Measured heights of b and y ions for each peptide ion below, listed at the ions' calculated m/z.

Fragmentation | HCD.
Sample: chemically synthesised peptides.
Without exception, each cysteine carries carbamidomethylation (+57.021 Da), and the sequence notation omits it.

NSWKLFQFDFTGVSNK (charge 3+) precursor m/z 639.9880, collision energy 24
147.113(12.0) y1;
202.082(50.0) b2;
261.156(13.0) y2;
303.166(11.0) y6^2;
348.188(33.0) y3;
376.701(17.0) y7^2;
388.162(16.0) b3;
388.708(5.0) b6^2;
434.214(3.0) y8^2;
447.256(12.0) y4;
452.737(27.0) b7^2;
504.278(99.0) y5;
507.748(17.0) y9^2;
516.257(5.0) b4;
526.272(8.0) b8^2;
571.777(8.0) y10^2;
583.785(34.0) b9^2;
605.325(100.0) y6;
629.341(19.0) b5;
645.312(7.0) y11^2;
657.319(9.0) b10^2;
701.854(2.0) y12^2;
707.843(10.0) b11^2;
736.354(2.0) b12^2;
752.394(77.0) y7;
765.901(33.0) y13^2;
776.409(25.0) b6;
785.888(3.0) b13^2;
829.404(2.0) b14^2;
858.941(81.0) y14^2;
867.421(77.0) y8;
902.457(22.0) y15^2;
904.468(36.0) b7;
1014.489(57.0) y9;
1051.536(5.0) b8;
1142.548(3.0) y10;
1166.563(18.0) b9;
1313.631(3.0) b10;
1402.700(2.0) y12

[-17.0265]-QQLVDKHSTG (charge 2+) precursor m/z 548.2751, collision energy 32
177.087(17.0) y2;
240.098(75.0) b2;
264.119(10.0) y3;
322.654(1.0) y6^2;
353.182(100.0) b3;
372.188(14.0) y7^2;
401.178(32.0) y4;
416.719(30.0) b7^2;
428.730(23.0) y8^2;
452.250(15.0) b4;
460.235(27.0) b8^2;
492.759(5.0) y9^2;
510.759(9.0) b9^2;
529.273(33.0) y5;
567.277(8.0) b5;
644.300(82.0) y6;
743.368(44.0) y7;
832.431(5.0) b7;
856.452(15.0) y8;
919.463(7.0) b8

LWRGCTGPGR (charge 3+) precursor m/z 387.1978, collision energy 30
165.100(5.0) y3^2;
175.119(9.0) y1;
232.140(4.0) y2;
329.193(18.0) y3;
386.215(16.0) y4;
430.711(22.0) y8^2;
487.262(8.0) y5;
513.293(2.0) b4;
523.751(100.0) y9^2;
673.324(2.0) b5;
704.314(7.0) y7

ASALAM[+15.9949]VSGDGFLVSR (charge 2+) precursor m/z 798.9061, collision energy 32
159.076(3.0) b2;
175.119(6.0) y1;
230.114(21.0) b3;
262.151(17.0) y2;
343.198(13.0) b4;
361.219(9.0) y3;
414.235(8.0) b5;
474.303(8.0) y4;
561.270(7.0) b6;
592.292(3.0) y11^2;
621.372(3.0) y5;
660.339(3.0) b7;
678.393(40.0) y6;
793.420(6.0) y7;
850.442(32.0) y8;
937.474(100.0) y9;
1036.542(52.0) y10;
1183.578(25.0) y11;
1236.593(1.0) b13;
1254.615(23.0) y12;
1367.699(2.0) y13

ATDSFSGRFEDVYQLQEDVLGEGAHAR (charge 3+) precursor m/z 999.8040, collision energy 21
175.119(23.8) y1;
246.156(17.5) y2;
383.215(12.7) y3;
405.714(7.9) y8^2;
455.249(17.5) y9^2;
511.274(36.5) y5;
577.283(11.1) y11^2;
641.313(12.7) y12^2;
656.794(11.1) b12^2;
697.338(100.0) y7;
697.855(22.2) y13^2;
802.355(50.8) b14^2;
810.422(57.1) y8;
843.416(22.2) y15^2;
858.897(28.6) b15^2;
892.950(17.5) y16^2;
909.490(20.6) y9;
922.926(9.5) b16^2;
950.463(15.9) y17^2;
987.447(27.0) b17^2;
1024.517(44.4) y10;
1044.961(47.6) b18^2;
1094.495(34.9) b19^2;
1151.037(31.7) b20^2;
1153.560(38.1) y11;
1179.548(15.9) b21^2;
1213.512(20.6) b11;
1244.069(9.5) b22^2;
1281.618(31.7) y12;
1312.580(36.5) b12;
1376.628(12.7) b25^2;
1394.702(9.5) y13;
1475.644(23.8) b13;
1603.702(17.5) b14;
1716.786(14.3) b15